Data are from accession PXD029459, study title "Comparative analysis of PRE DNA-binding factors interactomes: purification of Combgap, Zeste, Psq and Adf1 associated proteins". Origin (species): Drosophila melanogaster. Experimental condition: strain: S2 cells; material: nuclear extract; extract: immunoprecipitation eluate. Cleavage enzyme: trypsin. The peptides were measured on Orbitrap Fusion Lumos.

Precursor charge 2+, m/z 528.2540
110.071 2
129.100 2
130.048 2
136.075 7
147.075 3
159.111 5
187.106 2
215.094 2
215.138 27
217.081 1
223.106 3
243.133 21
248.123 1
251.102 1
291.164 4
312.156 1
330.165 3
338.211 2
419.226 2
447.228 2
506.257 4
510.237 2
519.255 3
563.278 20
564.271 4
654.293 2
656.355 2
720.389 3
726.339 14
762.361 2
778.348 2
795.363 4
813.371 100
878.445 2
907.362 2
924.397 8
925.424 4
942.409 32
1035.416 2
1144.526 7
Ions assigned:
- 291.164: y3 +SGK
- 419.226: y4 +Q
- 506.257: y5 +S
- 563.278: y6 +G
- 726.339: y7 +Y
- 813.371: y8 +S
- 942.409: y9 +E
- 243.133: b2 +IE
- 330.165: b3 +S
- 129.100: y1-H2O
- 187.106: y2-NH3
- 795.363: y8-H2O
- 924.397: y9-H2O
- 312.156: b3-H2O
- 215.138: a2
- 519.255: parent-H2O 2+
- 217.081: internal ES
- 223.106: internal SY-CO
- 251.102: internal SY
- 136.075: Y immonium
First choice: IESYGSQSGK
Est. probability: 99%
Theoretical neutral mass: 1054.4931 Da
Backbone bonds with an ion: 7 of 9
Order taken from the database: S8-K10